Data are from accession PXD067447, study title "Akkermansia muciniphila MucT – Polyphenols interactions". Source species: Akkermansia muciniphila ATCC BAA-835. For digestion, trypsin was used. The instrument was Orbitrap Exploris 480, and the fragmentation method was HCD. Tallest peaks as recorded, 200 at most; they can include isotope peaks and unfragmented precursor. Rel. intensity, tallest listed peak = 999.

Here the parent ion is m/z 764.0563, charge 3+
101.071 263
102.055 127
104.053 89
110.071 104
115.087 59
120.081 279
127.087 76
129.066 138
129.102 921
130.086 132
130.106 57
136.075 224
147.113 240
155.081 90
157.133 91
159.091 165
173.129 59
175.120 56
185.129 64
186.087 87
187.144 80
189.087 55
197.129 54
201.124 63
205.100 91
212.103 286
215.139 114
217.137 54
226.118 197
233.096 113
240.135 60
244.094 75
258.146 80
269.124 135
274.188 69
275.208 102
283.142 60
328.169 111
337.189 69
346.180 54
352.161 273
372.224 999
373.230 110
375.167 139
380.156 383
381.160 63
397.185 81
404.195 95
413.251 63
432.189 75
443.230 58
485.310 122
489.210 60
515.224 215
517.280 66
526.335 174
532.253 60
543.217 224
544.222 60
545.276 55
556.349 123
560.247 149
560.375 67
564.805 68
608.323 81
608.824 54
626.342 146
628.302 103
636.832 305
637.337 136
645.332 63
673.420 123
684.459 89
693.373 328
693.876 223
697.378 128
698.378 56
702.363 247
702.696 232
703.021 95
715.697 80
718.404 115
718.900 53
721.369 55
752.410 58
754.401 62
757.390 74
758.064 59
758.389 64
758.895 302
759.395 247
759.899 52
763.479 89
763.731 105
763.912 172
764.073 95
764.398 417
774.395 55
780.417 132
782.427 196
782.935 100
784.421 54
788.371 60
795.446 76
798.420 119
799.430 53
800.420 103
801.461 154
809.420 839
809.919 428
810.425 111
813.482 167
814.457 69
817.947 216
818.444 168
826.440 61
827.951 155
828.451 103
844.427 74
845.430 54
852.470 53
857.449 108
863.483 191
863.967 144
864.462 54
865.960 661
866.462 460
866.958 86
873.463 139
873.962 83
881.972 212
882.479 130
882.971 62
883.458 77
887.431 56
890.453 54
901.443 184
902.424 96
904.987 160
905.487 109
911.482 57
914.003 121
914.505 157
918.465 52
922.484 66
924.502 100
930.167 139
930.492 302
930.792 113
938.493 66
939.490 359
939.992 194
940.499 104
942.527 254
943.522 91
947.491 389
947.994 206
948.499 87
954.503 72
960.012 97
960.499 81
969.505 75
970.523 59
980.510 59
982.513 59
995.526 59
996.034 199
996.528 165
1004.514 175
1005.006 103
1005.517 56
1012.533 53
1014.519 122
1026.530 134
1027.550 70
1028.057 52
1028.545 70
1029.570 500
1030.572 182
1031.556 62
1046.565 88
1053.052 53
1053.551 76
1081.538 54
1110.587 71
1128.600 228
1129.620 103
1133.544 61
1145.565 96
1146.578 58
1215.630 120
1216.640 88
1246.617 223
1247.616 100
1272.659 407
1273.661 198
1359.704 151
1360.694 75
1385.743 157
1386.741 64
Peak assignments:
* 101.07 = a2
* 102.06 = imm(E)
* 104.05 = imm(M)
* 127.09 = internal-GP-CO
* 129.07 = b2
* 129.10 = y1-H2O
* 130.09 = y1-NH3
* 130.11 = y1-H2O isotope
* 136.08 = imm(Y)
* 147.11 = y1
* 155.08 = internal-GP
* 157.13 = internal-AL-CO
* 159.09 = imm(W)
* 185.13 = internal-AL
* 186.09 = b3
* 187.14 = internal-LT-CO
* 197.13 = internal-LT-H2O
* 205.10 = internal-TM-CO
* 212.10 = internal-PN
* 215.14 = internal-LT
* 226.12 = internal-PQ
* 233.10 = internal-TM
* 258.15 = y2-NH3
* 269.12 = internal-GPN
* 283.14 = b4
* 328.17 = internal-LTM-H2O
* 346.18 = internal-LTM
* 372.22 = y3
* 373.23 = y3 isotope
* 375.17 = internal-PNY
* 380.16 = b5-NH3
* 381.16 = b5-NH3 isotope
* 397.19 = b5
* 432.19 = internal-GPNY
* 485.31 = y4
* 532.25 = a6
* 543.22 = b6-NH3
* 544.22 = b6-NH3 isotope
* 556.35 = y5
* 560.25 = b6
* 564.81 = y9++
* 608.32 = y10++
* 608.82 = y10++ isotope
* 636.83 = y11++
* 637.34 = y11++ isotope
* 693.37 = y12++
* 693.88 = y12++ isotope
* 702.36 = y18+++
* 702.70 = y18+++ isotope
* 721.37 = y19+++
* 758.90 = y13++
* 759.40 = y13++ isotope
* 759.90 = y13++ 2nd isotope
* 800.42 = y14-H2O++
* 809.42 = y14++
* 809.92 = y14++ isotope
* 810.43 = y14++ 2nd isotope
* 813.48 = y7
* 857.45 = y15-NH3++
* 865.96 = y15++
* 866.46 = y15++ isotope
* 866.96 = y15++ 2nd isotope
* 938.49 = y16-H2O++
* 942.53 = y8
* 943.52 = y8 isotope
* 947.49 = y16++
* 947.99 = y16++ isotope
* 948.50 = y16++ 2nd isotope
* 1004.51 = y17++
* 1110.59 = y9-H2O
* 1128.60 = y9
* 1215.63 = y10
* 1216.64 = y10 isotope
* 1272.66 = y11
* 1273.66 = y11 isotope
* 1385.74 = y12
* 1386.74 = y12 isotope
Proposed sequence: AGGPNYLTMLGSWEEKALPQK
Probability correct: 0.99
Calculated monoisotopic mass: 2289.1464 Da
Mass error: +0.3 ppm
Precursor neutral mass: 2289.147 Da
Order not fixed by the main ion series: A1-G2, E15-K16, P19-Q20